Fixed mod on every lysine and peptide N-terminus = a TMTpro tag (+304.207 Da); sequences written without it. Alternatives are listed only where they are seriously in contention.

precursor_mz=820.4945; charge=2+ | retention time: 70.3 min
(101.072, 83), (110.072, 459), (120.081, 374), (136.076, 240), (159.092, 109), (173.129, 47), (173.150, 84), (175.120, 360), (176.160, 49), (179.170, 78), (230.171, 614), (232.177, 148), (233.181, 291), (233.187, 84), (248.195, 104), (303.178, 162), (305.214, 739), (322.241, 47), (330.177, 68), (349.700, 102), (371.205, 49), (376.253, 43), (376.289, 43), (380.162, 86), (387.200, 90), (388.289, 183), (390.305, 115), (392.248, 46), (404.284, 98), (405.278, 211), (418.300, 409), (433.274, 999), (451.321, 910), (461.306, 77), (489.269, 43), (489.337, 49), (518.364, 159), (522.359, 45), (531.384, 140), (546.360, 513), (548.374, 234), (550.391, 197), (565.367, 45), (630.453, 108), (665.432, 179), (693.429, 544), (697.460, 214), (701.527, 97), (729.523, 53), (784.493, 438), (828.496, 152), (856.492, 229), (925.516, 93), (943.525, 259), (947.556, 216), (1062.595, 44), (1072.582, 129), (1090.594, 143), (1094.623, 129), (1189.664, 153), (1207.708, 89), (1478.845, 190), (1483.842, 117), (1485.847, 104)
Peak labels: 101.07 -> imm Q; 120.08 -> imm F; 136.08 -> imm Y; 305.21 -> cleaved tag; 405.28 -> a1; 433.27 -> b1; 451.32 -> y1; 518.36 -> a2; 546.36 -> b2; 550.39 -> y2; 665.43 -> a3; 693.43 -> b3; 697.46 -> y3; 784.49 -> y4; 828.50 -> a4; 856.49 -> b4; 925.52 -> b5-H2O; 943.53 -> b5; 947.56 -> y5; 1062.60 -> a6; 1072.58 -> b6-H2O; 1090.59 -> b6; 1094.62 -> y6; 1189.66 -> b7; 1207.71 -> y7
Match: QLFYSFVK - 0.99
Modifications: only the fixed ones
Molecular formula: C68[13C]14H124N12[15N]4O18
Calculated mass: 1638.9631 Da
Cleavages seen: 7 of 7
Protein: N-acetylneuraminate (7)9-O-acetyltransferase (Casd1, Q7TN73)
Protein's organism: Mus musculus
Neutral mass: 1638.974 Da
Order taken from the database: none

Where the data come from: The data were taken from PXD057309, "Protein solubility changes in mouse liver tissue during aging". This sample is of Mus musculus origin. The study examines how protein solubility changes in mouse liver with age, profiling soluble and insoluble (insolubilome) protein fractions. Liver tissue fractions from mice of different ages were TMT 18-plex labelled, pooled and fractionated, so each run holds all conditions. Conditions of this sample: run type: fraction series; material: liver; fraction: 22. Digestion was done with trypsin. Peptides were fragmented with HCD and the spectra were recorded on Orbitrap Exploris 480.